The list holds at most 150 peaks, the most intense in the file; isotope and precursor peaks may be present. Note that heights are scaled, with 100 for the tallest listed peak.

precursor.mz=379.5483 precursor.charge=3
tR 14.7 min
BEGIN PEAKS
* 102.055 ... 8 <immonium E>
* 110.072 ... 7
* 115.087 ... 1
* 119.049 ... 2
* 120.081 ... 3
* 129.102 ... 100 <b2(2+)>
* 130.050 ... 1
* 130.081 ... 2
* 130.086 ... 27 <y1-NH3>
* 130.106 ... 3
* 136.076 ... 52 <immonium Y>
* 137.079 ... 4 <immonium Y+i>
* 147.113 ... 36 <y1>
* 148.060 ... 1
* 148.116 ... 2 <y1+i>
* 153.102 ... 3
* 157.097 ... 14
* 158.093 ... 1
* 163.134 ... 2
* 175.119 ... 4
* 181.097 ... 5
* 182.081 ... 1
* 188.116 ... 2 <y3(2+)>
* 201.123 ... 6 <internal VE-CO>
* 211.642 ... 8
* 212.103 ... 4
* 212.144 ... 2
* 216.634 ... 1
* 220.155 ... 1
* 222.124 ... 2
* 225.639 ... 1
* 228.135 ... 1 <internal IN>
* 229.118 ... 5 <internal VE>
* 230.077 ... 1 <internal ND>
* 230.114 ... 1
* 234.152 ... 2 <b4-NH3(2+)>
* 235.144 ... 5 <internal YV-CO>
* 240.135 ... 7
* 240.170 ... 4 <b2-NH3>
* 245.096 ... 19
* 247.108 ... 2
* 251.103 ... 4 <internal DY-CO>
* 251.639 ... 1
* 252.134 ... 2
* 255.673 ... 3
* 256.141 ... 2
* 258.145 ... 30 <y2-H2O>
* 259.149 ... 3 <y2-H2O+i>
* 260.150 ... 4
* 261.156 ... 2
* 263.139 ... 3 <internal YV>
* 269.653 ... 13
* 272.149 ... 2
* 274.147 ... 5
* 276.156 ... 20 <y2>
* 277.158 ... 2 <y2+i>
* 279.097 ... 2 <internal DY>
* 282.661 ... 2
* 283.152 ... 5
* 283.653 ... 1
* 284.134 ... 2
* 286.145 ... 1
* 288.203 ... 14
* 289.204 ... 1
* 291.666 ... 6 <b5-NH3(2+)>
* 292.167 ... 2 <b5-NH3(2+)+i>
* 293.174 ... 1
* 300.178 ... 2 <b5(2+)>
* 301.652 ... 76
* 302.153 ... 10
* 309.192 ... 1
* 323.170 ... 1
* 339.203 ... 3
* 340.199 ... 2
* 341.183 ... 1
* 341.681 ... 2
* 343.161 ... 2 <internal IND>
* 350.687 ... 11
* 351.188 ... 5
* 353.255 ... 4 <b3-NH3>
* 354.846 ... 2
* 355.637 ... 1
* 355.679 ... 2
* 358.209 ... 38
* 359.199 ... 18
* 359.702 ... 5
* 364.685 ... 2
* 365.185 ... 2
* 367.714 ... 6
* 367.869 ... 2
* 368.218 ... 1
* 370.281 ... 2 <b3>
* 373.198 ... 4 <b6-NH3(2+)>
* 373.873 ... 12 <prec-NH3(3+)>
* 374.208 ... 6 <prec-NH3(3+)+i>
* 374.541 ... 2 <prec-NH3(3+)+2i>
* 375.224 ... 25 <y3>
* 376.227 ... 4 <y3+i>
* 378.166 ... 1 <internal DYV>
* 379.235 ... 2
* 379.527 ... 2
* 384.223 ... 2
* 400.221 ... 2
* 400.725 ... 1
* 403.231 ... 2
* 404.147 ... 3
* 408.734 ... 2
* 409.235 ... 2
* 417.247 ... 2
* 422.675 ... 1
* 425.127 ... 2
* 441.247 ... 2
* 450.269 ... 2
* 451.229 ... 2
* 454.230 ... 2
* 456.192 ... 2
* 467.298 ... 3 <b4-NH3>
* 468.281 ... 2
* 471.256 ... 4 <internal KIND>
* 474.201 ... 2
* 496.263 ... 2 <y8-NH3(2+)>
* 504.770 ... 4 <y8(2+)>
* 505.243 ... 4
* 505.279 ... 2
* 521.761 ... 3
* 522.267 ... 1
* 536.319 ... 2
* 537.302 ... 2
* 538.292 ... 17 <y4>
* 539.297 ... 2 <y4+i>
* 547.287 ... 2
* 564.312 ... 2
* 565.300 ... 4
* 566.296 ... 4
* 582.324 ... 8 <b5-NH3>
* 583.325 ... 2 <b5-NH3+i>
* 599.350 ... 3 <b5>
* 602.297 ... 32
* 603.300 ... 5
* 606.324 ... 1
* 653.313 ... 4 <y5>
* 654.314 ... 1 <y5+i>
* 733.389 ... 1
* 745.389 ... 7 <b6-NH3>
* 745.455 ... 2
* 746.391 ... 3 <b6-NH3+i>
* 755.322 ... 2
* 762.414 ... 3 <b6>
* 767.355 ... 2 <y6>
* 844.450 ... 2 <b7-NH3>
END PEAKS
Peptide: KKINDYVEK
Assignment confidence: 0.99
Modifications: none | Formula: C51H85N13O16 | Calculated monoisotopic mass: 1135.6237 Da | Precursor error: -0.6 ppm | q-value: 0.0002 | From protein: Alpha-1-antiproteinase (SERPINA1, P34955) | Position in protein: 177-185 | Organism: Bos taurus | Order taken from the database: none

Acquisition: Organisms in this study: Homo sapiens and Mycobacterium tuberculosis H37Rv. Conditions of this sample: material: exhaled breath condensate; extract: total protein, trypsin digest. Protease: trypsin. MS used: Q Exactive HF-X.